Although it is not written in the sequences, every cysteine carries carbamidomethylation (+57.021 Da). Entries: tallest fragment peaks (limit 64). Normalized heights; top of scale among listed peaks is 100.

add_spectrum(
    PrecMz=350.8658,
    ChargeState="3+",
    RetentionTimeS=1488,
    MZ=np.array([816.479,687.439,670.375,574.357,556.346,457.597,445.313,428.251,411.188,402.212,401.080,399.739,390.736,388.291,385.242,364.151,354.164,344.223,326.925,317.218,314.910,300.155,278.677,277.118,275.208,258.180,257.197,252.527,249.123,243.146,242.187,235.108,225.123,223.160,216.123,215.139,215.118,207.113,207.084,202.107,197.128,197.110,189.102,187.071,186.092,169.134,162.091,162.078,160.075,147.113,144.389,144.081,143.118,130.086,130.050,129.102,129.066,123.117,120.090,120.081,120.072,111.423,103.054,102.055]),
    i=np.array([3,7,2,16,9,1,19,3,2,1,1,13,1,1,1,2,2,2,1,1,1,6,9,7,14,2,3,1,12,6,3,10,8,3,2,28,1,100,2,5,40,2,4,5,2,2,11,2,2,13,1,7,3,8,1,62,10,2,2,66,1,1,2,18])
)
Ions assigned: y(1)+ = 147.113; y(2)+ = 275.208; y(3)+ = 388.291; y(4)+ = 445.313; y(4)++ = 223.160; y(5)+ = 574.357; y(6)+ = 687.439; y(6)++ = 344.223; y(7)+ = 816.479; b(2)+ = 235.108; b(3)+ = 364.151; y(1)-H2O+ = 129.102; y(1)-NH3+ = 130.086; y(2)-H2O+ = 257.197; y(2)-NH3+ = 258.180; y(5)-H2O+ = 556.346; y(5)-H2O++ = 278.677; y(7)-H2O++ = 399.739; a(2)+ = 207.113; EG internal = 187.071; LK internal = 242.187; FE-CO internal = 249.123; FE internal = 277.118; IEG internal = 300.155; EGLK internal = 428.251; Imm-E = 102.055; Imm-F = 120.081
Sequence: SFEIEGLKK - 0.99
Error: -0.1 ppm
Share of listed intensity explained: 72%
Backbone bonds with an ion: 7 of 8
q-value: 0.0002
Observed mass: 1049.576 Da
Order taken from the database: S1-F2

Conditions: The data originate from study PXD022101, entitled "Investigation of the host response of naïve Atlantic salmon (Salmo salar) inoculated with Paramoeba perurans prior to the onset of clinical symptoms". Sample species: Salmo salar. Conditions of this sample: material: blood serum. Proteolytic enzyme: trypsin. Fragmentation was carried out by HCD, with Q Exactive as the instrument.